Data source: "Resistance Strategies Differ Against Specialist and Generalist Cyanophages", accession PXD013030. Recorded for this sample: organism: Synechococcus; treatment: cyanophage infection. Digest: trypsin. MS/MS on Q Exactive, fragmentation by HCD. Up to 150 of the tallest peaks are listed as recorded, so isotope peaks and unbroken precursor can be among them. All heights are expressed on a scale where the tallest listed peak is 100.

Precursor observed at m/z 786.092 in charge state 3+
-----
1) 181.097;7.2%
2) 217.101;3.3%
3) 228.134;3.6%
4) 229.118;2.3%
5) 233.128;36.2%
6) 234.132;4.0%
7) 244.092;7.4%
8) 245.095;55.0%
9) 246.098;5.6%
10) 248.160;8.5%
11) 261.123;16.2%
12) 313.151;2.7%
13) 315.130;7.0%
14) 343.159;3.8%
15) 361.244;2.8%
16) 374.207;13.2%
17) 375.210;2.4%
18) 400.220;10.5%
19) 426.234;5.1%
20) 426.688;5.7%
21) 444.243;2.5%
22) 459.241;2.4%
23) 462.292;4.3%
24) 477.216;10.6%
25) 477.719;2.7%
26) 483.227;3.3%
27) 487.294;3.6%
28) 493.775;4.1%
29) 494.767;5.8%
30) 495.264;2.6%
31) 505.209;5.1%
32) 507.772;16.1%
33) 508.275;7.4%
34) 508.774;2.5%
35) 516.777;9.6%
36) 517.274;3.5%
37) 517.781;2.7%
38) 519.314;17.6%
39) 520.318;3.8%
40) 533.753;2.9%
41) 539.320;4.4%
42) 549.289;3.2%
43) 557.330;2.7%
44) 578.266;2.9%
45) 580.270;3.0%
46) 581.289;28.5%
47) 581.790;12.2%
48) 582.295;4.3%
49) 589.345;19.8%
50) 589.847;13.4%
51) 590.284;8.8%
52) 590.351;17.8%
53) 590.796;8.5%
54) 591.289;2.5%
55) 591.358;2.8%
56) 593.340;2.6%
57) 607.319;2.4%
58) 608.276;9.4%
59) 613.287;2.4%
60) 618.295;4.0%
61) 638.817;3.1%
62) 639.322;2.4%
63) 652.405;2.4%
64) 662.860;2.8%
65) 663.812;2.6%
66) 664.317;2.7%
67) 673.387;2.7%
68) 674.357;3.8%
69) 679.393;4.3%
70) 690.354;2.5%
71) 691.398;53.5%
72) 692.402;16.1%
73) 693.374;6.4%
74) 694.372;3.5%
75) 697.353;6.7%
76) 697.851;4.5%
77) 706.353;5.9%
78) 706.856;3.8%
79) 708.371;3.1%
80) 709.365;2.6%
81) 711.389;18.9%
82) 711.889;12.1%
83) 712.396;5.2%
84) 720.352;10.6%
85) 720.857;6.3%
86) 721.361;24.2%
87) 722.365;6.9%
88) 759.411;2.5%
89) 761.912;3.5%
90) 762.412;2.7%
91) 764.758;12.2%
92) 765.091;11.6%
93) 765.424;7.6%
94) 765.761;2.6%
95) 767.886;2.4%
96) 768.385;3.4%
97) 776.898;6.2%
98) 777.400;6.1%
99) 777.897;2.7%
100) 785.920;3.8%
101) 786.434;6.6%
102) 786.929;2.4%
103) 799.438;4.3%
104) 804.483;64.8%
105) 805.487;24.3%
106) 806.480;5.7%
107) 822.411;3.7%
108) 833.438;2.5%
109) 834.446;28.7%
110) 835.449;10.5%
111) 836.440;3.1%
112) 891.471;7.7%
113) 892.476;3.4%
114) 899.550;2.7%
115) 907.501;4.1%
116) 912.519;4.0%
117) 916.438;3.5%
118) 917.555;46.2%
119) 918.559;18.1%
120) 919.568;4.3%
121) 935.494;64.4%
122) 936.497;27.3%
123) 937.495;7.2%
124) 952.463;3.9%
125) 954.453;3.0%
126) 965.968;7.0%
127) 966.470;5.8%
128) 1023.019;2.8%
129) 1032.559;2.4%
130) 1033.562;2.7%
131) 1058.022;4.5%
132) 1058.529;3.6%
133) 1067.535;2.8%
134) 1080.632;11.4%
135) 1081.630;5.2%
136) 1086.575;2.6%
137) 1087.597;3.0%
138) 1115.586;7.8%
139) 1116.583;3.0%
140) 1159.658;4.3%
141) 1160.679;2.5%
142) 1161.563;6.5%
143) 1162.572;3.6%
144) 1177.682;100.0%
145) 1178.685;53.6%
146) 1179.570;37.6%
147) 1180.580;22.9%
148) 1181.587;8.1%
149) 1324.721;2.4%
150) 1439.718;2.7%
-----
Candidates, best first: unknown
Neutral mass: 2355.254 Da